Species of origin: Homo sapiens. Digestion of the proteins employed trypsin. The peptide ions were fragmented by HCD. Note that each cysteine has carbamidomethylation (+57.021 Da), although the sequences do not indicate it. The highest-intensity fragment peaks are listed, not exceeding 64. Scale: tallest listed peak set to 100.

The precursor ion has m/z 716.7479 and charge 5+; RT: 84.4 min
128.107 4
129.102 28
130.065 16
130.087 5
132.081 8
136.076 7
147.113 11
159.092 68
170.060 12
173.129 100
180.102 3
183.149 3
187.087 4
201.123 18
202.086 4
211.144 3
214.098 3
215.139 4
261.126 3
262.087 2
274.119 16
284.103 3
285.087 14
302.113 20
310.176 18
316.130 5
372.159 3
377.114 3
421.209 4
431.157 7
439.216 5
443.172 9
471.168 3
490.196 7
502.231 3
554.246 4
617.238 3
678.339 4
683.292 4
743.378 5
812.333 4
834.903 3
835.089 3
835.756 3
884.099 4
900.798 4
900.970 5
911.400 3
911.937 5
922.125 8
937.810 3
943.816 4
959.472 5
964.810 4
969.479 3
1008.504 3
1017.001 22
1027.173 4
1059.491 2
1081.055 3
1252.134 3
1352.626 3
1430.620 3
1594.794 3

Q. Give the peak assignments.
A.
ion	m/z
a2	173.13
imm W	159.09
y1-H2O	129.10
y16++	1017.00
internal WD	302.11
b2	201.12
y2	310.18
internal WD-CO	274.12
y1	147.11
imm Y	136.08
internal DWE	431.16
internal LM(+15.99)ND	490.20
y1-NH3	130.09
y14++	911.94
b17+++	743.38
y3	439.22
internal WE	316.13
y15-H2O++	959.47
y5	683.29
y3-H2O	421.21
y21+++	884.10
y6	812.33
y16+++	678.34
y23+++	964.81
y4	554.25
y17++	1081.06
internal M(+15.99)ND	377.11
internal PI-CO	183.15
internal LM(+15.99)	261.13
y7	911.40
internal WDWE	617.24
y20+++	835.09
internal PI	211.14
y11	1352.63
y20++	1252.13
b4	502.23
internal M(+15.99)N	262.09

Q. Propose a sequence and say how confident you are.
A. TVWDWELM(+15.99)NDIKPIWQRPSKEVEEDEYK - 0.99